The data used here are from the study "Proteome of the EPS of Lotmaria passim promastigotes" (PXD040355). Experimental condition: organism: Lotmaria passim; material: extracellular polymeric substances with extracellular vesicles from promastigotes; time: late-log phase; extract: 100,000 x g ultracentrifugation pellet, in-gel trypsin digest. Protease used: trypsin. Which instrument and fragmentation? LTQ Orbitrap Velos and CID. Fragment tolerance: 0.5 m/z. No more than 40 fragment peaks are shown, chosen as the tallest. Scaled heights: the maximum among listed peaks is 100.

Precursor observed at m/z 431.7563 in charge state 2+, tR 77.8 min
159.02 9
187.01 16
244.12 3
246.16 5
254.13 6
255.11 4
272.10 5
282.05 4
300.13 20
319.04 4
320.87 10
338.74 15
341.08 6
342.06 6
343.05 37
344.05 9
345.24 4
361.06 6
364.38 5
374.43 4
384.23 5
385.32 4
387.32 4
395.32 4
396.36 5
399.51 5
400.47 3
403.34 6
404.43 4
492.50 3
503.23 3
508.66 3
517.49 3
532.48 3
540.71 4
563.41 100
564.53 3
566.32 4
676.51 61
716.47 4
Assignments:
- 246.16: y2 +VK
- 563.41: y5 +FGL
- 300.13: b3 +LAD
- 716.47: b7
- 272.10: a3
- 564.53: y5 iso1
Best candidate: LADFGLVK (likely)
Measured neutral mass: 861.498 Da